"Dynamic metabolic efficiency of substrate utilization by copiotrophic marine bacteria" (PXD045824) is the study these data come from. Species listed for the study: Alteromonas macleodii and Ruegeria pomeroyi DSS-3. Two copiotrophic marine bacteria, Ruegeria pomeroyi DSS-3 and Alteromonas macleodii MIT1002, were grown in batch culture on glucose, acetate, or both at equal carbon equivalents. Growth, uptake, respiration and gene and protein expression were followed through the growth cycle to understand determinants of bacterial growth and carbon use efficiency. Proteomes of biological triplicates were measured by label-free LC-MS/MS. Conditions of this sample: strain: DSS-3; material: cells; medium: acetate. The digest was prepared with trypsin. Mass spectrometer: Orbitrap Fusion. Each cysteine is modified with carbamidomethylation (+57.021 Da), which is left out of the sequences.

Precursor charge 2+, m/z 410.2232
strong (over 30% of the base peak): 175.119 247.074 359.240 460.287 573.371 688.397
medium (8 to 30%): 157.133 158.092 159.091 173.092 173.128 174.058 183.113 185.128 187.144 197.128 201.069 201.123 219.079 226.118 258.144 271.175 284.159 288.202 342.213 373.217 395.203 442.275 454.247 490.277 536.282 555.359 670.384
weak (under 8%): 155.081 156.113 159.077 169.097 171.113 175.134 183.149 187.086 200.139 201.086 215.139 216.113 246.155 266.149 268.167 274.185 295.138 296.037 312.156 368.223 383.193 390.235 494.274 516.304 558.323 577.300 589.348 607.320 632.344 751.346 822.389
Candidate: MDLTALR 99%
Calculated monoisotopic mass: 818.4320 Da | Error: -0.2 ppm | Bonds covered: 6 of 6 | Source protein: Transketolase (tkt, Q5LSA3) | Protein positions: 1-7 | Species: Ruegeria pomeroyi
Fragment ions: 688.397 -> y6, 175.119 -> y1, 573.371 -> y5, 460.287 -> y4, 247.074 -> b2, 359.240 -> y3, 219.079 -> a2, 157.133 -> internal-AL-CO, 158.092 -> y1-NH3, 271.175 -> y2-NH3, 197.128 -> internal-LT-H2O, 288.202 -> y2, 342.213 -> y3-NH3, 185.128 -> internal-AL, 173.092 -> internal-TA, 555.359 -> y5-H2O, 442.275 -> y4-H2O, 670.384 -> y6-H2O, 187.144 -> internal-LT-CO, 215.139 -> internal-LT, 155.081 -> internal-TA-H2O